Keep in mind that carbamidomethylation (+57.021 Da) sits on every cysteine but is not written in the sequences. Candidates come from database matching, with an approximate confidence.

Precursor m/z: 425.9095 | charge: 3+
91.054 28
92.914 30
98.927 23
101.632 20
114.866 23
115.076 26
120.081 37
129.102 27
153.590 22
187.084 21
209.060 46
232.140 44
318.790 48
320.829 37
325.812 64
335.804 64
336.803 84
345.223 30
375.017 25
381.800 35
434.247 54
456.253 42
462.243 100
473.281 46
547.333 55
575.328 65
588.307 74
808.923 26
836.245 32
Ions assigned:
232.140: y(2) +GR
345.223: y(3) +L
473.281: y(4) +Q
588.307: y(5) +D
462.243: b(4)
575.328: b(5) +L
456.253: y(4)-NH3
434.247: a(4)
547.333: a(5)
120.081: imm(F)
Top hit: RASFLLDQLGR
Confidence in the match: 99%
Error: -2.2 ppm | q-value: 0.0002 | Source protein: Peptidase U62 (pmbA, A0A0K2GA68) | Protein positions: 274-284 | Measured neutral mass: 1274.707 Da | Order taken from the database: R1-F4, G10-R11

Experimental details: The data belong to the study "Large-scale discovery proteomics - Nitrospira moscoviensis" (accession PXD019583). In terms of species, the sample is from Nitrospira moscoviensis. Recorded for this sample: run type: fraction series; strain: M-1; genome: NZ_CP011801.1; material: cells; medium: NOB mineral salts medium with nitrite; setting: membrane bioreactor, steady state; extract: soluble protein fraction, high pH reversed-phase fractionated; fraction: high pH fraction 7. Digestion: trypsin. Measurements were performed with Q Exactive as the instrument.